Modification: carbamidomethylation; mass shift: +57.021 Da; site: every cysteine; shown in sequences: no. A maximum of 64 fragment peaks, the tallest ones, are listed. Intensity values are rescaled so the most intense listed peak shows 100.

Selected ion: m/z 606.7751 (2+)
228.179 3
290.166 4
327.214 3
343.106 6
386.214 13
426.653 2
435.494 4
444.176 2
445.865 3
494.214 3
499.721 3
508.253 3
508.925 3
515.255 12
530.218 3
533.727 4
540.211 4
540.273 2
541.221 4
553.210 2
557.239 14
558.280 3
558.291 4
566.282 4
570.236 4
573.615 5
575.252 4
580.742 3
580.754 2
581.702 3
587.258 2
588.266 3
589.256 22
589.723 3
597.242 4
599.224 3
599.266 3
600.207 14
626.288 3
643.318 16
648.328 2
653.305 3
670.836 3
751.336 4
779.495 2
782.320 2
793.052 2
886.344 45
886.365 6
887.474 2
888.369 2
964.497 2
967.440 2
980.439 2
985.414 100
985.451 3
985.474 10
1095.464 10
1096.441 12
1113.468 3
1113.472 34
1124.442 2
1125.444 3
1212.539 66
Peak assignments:
343.106	internal VY[Phospho]
386.214	y3
515.255	y4
553.210	b4-NH3
557.239	y8++
570.236	b4
599.224	internal QVY[Phospho]Q
600.207	internal VY[Phospho]QE
626.288	y5-NH3
643.318	y5
886.344	y6
985.414	y7
1095.464	y8-H2O
1096.441	y8-NH3
1113.472	y8
1212.539	precursor
Putative peptide: VQVY[Phospho]QEPNR, 99%
Formula: C49H78N15O19P; Theoretical neutral mass: 1211.5336 Da; Precursor error: +1.7 ppm; Backbone bonds with an ion: 6 of 8; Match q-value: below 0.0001; Protein match: Phosphoribosyl pyrophosphate synthase-associated protein 2 (PRPSAP2, O60256); Location: 49-57; Species: Homo sapiens; Precursor neutral mass: 1211.536 Da; Order not fixed by the main ion series: P7-R9

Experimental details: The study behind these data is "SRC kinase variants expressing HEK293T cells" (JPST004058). The sample is from Homo sapiens. Conditions of this sample: strain: HEK293T; material: cell lysate; extract: TiO2 phosphopeptide enrichment. The proteins had been digested by trypsin.